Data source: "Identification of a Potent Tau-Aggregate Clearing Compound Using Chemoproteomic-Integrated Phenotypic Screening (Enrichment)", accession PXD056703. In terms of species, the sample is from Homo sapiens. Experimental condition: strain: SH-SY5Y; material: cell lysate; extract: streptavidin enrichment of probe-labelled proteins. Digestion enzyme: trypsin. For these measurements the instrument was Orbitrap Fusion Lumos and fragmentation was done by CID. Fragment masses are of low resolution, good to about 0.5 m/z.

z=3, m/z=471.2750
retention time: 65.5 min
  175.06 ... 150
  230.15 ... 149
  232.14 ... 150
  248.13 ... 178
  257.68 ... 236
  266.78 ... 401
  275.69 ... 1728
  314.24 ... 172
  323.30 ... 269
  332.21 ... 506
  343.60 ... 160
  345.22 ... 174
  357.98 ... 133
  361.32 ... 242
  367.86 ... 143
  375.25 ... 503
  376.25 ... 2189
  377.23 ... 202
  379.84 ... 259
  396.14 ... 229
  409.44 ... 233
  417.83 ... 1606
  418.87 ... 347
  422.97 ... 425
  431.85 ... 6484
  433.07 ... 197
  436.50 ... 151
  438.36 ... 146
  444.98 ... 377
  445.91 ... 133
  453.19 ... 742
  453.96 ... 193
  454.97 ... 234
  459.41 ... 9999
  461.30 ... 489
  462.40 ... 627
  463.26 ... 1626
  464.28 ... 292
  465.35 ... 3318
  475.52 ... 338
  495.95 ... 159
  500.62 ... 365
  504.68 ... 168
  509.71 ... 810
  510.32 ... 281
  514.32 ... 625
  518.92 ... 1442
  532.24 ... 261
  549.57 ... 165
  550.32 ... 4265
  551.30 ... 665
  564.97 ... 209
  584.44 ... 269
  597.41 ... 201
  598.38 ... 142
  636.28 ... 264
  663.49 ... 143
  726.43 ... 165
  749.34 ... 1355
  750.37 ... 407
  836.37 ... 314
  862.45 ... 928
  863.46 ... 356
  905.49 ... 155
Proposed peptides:
1. AQHLADILSSK[TMT6plex] (high, 99%)
Molecular formula: C59[13C]4H107N16[15N]O19; Calculated mass: 1410.8034 Da; Backbone bonds with an ion: 5 of 10; From protein: Probable ATP-dependent RNA helicase DDX20 (DDX20, Q9UHI6); Residues: 322-332; Order not fixed by the main ion series: A1-D6
Assigned peaks: 376.25 = y1 +K[TMT6plex], 463.26 = y2 +S, 550.32 = y3 +S, 275.69 = y3^2, 332.21 = y4^2 +L, 636.28 = b6, 749.34 = b7 +I, 375.25 = b7^2, 862.45 = b8 +L, 431.85 = b8^2, 518.92 = b10^2 +SS, 532.24 = y3-H2O, 509.71 = b10-H2O^2, 465.35 = prec-H2O^3, 377.23 = y1 M+1, 464.28 = y2 M+1, 551.30 = y3 M+1, 750.37 = b7 M+1, 863.46 = b8 M+1